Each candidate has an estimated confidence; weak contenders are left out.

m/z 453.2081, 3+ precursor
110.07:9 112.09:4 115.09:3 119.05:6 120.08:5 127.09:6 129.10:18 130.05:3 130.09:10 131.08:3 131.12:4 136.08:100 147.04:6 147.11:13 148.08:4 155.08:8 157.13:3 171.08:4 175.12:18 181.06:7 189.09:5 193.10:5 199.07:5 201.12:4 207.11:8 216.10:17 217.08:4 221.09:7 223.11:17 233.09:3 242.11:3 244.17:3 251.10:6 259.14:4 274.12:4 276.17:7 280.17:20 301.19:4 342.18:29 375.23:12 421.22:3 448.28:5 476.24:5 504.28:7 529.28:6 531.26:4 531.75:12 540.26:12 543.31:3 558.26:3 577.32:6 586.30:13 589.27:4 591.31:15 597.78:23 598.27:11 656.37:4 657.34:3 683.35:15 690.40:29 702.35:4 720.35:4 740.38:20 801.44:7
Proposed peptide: YDQNYDIRDR
Probability correct: 0.99
Not ruled out: none found
Chemical formula: C57H84N18O21; Precursor mass error: -2.5 ppm; Backbone bonds with an ion: 5 of 9; Precursor neutral mass: 1356.602 Da; Order not fixed by the main ion series: N4-D6, I7-D9
Identified fragments: imm(R-NH3) = 112.09, imm(Y) = 136.08, y1 = 175.12, a2 = 251.10, y4^2 = 280.17, y7^2 = 476.24, y8-H2O^2 = 531.26, y8-NH3^2 = 531.75, y8^2 = 540.26, y9-NH3^2 = 589.27, y9^2 = 597.78, y5-NH3 = 657.34

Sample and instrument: Species listed for the study: Homo sapiens and Mus musculus. enzyme=trypsin. Peptides were fragmented with HCD.